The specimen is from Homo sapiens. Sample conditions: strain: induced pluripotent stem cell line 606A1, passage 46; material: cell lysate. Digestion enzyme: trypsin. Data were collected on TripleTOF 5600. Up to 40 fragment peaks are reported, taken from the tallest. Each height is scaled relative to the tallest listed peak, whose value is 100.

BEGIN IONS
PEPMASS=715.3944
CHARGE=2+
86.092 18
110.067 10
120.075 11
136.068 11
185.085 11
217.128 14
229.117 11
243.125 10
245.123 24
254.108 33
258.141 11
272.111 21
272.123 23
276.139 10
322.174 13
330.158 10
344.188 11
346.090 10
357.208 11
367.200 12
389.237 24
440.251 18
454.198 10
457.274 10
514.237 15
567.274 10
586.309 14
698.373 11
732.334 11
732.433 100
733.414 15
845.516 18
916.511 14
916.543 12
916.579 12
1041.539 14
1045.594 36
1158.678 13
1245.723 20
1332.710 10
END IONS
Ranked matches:
#1 PSSIEAIPFVIEK (90%)
Modifications: none | Molecular formula: C67H108N14O20 | Mass error: -8.5 ppm | Observed mass: 1428.774 Da | Residues the ladder does not order: P1-S2, P8-V10, I11-K13
Explained peaks:
389.237: y3
732.433: y6
845.516: y7
916.543: y8
1045.594: y9
1158.678: y10
1245.723: y11
272.123: b3
698.373: b7
258.141: y2-H2O
367.200: b4-H2O
567.274: b6-H2O